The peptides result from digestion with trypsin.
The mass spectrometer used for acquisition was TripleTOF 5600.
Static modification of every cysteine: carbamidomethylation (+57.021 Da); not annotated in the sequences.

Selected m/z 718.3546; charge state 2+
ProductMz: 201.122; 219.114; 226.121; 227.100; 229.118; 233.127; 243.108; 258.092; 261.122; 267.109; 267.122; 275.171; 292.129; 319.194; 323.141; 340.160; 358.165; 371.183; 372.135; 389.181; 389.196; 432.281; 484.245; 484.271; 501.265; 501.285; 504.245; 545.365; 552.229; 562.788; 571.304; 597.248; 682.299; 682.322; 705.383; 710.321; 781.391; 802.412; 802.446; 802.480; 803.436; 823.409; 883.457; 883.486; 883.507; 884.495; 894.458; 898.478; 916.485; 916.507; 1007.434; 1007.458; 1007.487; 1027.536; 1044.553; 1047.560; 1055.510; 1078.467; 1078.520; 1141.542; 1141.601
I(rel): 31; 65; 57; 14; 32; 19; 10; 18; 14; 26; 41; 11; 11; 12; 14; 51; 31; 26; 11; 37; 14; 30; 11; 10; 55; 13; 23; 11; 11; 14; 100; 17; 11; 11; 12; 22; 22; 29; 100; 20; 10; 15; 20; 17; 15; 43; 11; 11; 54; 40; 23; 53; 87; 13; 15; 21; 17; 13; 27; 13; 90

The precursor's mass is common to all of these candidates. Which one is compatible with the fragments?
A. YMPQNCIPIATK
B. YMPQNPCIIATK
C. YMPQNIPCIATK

Option B, YMPQNPCIIATK. Count of matched b and y ions: 7 for A, 9 for B and 7 for C.

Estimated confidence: 99%
Fragment assignments: 319.194 -> y(3) | 340.160 -> internal-PQN | 372.135 -> internal-NPC | 432.281 -> y(4) | 545.365 -> y(5) | 562.788 -> y(10)-NH3^2 | 571.304 -> y(10)^2 | 597.248 -> internal-PQNPC | 705.383 -> y(6) | 802.446 -> y(7) | 898.478 -> y(8)-H2O | 916.485 -> y(8) | 1027.536 -> y(9)-NH3 | 1044.553 -> y(9) | 1141.601 -> y(10)